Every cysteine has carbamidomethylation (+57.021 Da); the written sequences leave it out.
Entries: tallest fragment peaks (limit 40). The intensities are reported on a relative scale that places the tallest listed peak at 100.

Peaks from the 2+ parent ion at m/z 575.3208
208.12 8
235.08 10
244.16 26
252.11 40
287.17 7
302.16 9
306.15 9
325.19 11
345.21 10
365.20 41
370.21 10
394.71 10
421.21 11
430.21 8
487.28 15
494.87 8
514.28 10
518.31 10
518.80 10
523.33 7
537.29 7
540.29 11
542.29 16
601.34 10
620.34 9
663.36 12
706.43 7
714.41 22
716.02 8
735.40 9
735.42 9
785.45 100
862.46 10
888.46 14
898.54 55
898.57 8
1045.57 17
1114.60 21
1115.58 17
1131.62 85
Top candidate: NHIALNAATPK [99%]
Elemental formula: C50H84N16O15
Share of listed intensity explained: 54%
Species: Brucella abortus
Fragment annotation:
208.12 8 unknown
235.08 10 b2-NH3
244.16 26 y2
252.11 40 b2
287.17 7 unknown
302.16 9 unknown
306.15 9 unknown
325.19 11 unknown
345.21 10 y3
365.20 41 b3
370.21 10 internal ALNA
394.71 10 b8-NH3^2
421.21 11 unknown
430.21 8 unknown
487.28 15 y5
494.87 8 unknown
514.28 10 unknown
518.31 10 y10^2
518.80 10 unknown
523.33 7 unknown
537.29 7 unknown
540.29 11 unknown
542.29 16 unknown
601.34 10 y6
620.34 9 unknown
663.36 12 b6
706.43 7 unknown
714.41 22 y7
716.02 8 unknown
735.40 9 unknown
735.42 9 unknown
785.45 100 y8
862.46 10 unknown
888.46 14 b9-H2O
898.54 55 y9
898.57 8 unknown
1045.57 17 unknown
1114.60 21 unknown
1115.58 17 unknown
1131.62 85 unknown

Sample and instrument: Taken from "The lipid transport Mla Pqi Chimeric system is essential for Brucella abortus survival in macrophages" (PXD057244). The sample analysed here came from Brucella abortus. Sample conditions: material: cell lysate; extract: Strep-tag affinity pull-down of MpcA (MagStrep XT beads). The digesting enzyme was trypsin. For these measurements the instrument was timsTOF Pro.